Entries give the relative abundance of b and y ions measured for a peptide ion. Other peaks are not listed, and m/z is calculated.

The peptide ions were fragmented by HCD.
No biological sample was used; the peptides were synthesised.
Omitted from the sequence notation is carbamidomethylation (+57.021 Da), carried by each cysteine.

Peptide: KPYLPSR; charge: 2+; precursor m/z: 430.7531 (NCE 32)
{175.119, 70} = y1,
{226.155, 50} = b2,
{359.204, 240} = y3,
{366.706, 210} = y6++,
{389.218, 20} = b3,
{472.288, 250} = y4,
{502.302, 30} = b4,
{635.351, 440} = y5,
{732.404, 1000} = y6

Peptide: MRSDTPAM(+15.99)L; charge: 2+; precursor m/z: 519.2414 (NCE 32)
{132.102, 60} = y1,
{279.137, 240} = y2,
{288.149, 20} = b2,
{296.131, 10} = b5++,
{344.658, 180} = b6++,
{350.174, 20} = y3,
{380.176, 130} = b7++,
{447.227, 70} = y4,
{453.694, 40} = b8++,
{490.208, 200} = b4,
{591.255, 480} = b5,
{759.345, 1000} = b7,
{906.381, 140} = b8

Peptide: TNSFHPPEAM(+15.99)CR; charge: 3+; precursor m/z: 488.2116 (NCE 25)
{216.098, 210} = b2,
{277.115, 20} = y4++,
{303.130, 20} = b3,
{335.150, 20} = y2,
{390.162, 30} = y6++,
{438.689, 470} = y7++,
{507.218, 230} = y8++,
{553.222, 80} = y4,
{580.752, 110} = y9++,
{587.257, 20} = b5,
{624.268, 1000} = y10++,
{681.290, 420} = y11++,
{682.265, 30} = y5,
{779.317, 70} = y6,
{876.370, 420} = y7

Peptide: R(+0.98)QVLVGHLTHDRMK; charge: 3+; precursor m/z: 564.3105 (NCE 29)
{147.113, 10} = y1,
{286.151, 20} = b2,
{434.254, 40} = y3,
{450.740, 30} = y7++,
{519.269, 60} = y8++,
{547.780, 280} = y9++,
{549.281, 20} = y4,
{597.314, 370} = y10++,
{653.856, 740} = y11++,
{686.340, 50} = y5,
{703.390, 1000} = y12++,
{767.420, 110} = y13++,
{787.388, 100} = y6,
{900.472, 50} = y7,
{1094.552, 30} = y9

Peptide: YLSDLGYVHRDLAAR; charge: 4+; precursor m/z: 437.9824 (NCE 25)
{175.119, 20} = y1,
{277.155, 120} = b2,
{313.182, 20} = y8+++,
{317.193, 20} = y3,
{351.206, 50} = y6++,
{367.537, 20} = y9+++,
{386.544, 60} = y10+++,
{419.736, 230} = y7++,
{424.239, 230} = y11+++,
{430.277, 40} = y4,
{462.581, 60} = y12+++,
{469.270, 260} = y8++,
{479.214, 40} = b4,
{491.592, 580} = y13+++,
{529.286, 130} = y14+++,
{545.304, 20} = y5,
{550.802, 220} = y9++,
{579.312, 1000} = y10++,
{635.854, 520} = y11++,
{649.319, 10} = b6,
{693.368, 250} = y12++,
{736.884, 200} = y13++

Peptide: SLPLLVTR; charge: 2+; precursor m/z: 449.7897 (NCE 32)
{175.119, 90} = y1,
{201.123, 140} = b2,
{276.167, 60} = y2,
{298.176, 20} = b3,
{349.732, 840} = y6++,
{375.235, 240} = y3,
{488.319, 1000} = y4,
{601.403, 500} = y5,
{698.456, 940} = y6

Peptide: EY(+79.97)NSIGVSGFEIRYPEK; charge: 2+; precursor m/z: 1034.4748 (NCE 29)
{147.113, 50} = y1,
{373.080, 70} = b2,
{373.208, 370} = y3,
{487.122, 80} = b3,
{536.271, 170} = y4,
{574.154, 310} = b4,
{691.359, 70} = y12++,
{692.373, 310} = y5,
{744.260, 60} = b6,
{747.901, 50} = y13++,
{805.457, 260} = y6,
{843.328, 80} = b7,
{848.439, 70} = y15++,
{934.499, 180} = y7,
{1138.589, 400} = y9,
{1225.621, 910} = y10,
{1324.690, 170} = y11,
{1381.711, 1000} = y12,
{1494.795, 130} = y13,
{1695.741, 50} = b14

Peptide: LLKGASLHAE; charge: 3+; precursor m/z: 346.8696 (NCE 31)
{148.060, 200} = y1,
{219.098, 210} = y2,
{227.175, 30} = b2,
{242.168, 20} = b5++,
{278.640, 30} = y5++,
{356.156, 660} = y3,
{406.717, 510} = y8++,
{463.259, 130} = y9++,
{469.241, 130} = y4,
{556.273, 170} = y5,
{570.361, 100} = b6,
{627.310, 90} = y6,
{683.445, 40} = b7,
{684.331, 1000} = y7,
{812.426, 130} = y8

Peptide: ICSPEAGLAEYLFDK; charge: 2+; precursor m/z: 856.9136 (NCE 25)
{147.113, 40} = y1,
{262.140, 90} = y2,
{274.122, 550} = b2,
{361.154, 320} = b3,
{409.208, 100} = y3,
{522.292, 60} = y4,
{587.249, 40} = b5,
{658.286, 90} = b6,
{676.840, 650} = y12++,
{685.356, 120} = y5,
{715.308, 20} = b7,
{720.356, 490} = y13++,
{800.372, 150} = y14++,
{814.398, 90} = y6,
{828.392, 50} = b8,
{885.435, 220} = y7,
{899.429, 30} = b9,
{998.519, 60} = y8,
{1028.472, 30} = b10,
{1055.541, 410} = y9,
{1126.578, 230} = y10,
{1191.535, 40} = b11,
{1255.620, 100} = y11,
{1304.619, 20} = b12,
{1352.673, 1000} = y12,
{1439.705, 890} = y13,
{1451.688, 20} = b13,
{1599.736, 20} = y14

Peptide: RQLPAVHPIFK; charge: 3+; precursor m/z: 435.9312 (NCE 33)
{147.113, 240} = y1,
{248.156, 40} = b4++,
{252.663, 50} = y4++,
{285.167, 140} = b2,
{294.181, 510} = y2,
{321.192, 70} = y5++,
{370.726, 20} = y6++,
{398.251, 360} = b3,
{401.738, 350} = b7++,
{407.265, 80} = y3,
{450.264, 90} = b8++,
{454.771, 20} = y8++,
{504.318, 490} = y4,
{506.806, 80} = b9++,
{566.341, 540} = b5,
{580.340, 20} = b10++,
{641.377, 70} = y5,
{665.409, 1000} = b6,
{740.445, 20} = y6,
{802.468, 260} = b7,
{811.482, 20} = y7,
{908.535, 20} = y8

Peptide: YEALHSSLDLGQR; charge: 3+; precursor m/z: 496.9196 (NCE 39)
{175.119, 360} = y1,
{293.113, 230} = b2,
{303.178, 60} = y2,
{307.650, 30} = b5++,
{360.199, 520} = y3,
{364.150, 100} = b3,
{451.224, 80} = b8++,
{473.283, 1000} = y4,
{477.234, 10} = b4,
{506.762, 390} = y9++,
{563.304, 30} = y10++,
{588.310, 380} = y5,
{598.823, 40} = y11++,
{614.293, 40} = b5,
{663.344, 40} = y12++,
{701.394, 140} = y6,
{788.426, 390} = y7,
{875.458, 900} = y8,
{1012.517, 180} = y9,
{1016.468, 20} = b9,
{1125.601, 20} = y10

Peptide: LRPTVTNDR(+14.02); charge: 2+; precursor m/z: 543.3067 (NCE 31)
{189.135, 480} = y1,
{270.192, 380} = b2,
{408.714, 240} = y7++,
{486.765, 50} = y8++,
{519.252, 50} = y4,
{567.361, 40} = b5,
{618.321, 50} = y5,
{668.409, 20} = b6,
{719.368, 50} = y6,
{782.452, 40} = b7,
{816.421, 1000} = y7,
{897.479, 410} = b8

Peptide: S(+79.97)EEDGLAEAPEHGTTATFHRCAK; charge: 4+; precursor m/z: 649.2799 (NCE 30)
{147.113, 60} = y1,
{297.048, 40} = b2,
{426.091, 30} = b3,
{462.895, 90} = y12+++,
{505.909, 20} = y13+++,
{534.282, 40} = y4,
{538.260, 460} = y14+++,
{546.274, 20} = y9++,
{561.939, 440} = y15+++,
{604.953, 180} = y16+++,
{628.632, 810} = y17+++,
{666.327, 130} = y18+++,
{671.341, 50} = y5,
{685.334, 330} = y19+++,
{693.838, 250} = y12++,
{723.676, 280} = y20+++,
{758.360, 90} = y13++,
{766.690, 60} = y21+++,
{806.886, 1000} = y14++,
{818.409, 20} = y6,
{842.405, 560} = y15++,
{906.926, 380} = y16++,
{942.445, 470} = y17++,
{1027.497, 30} = y19++,
{1249.611, 20} = y11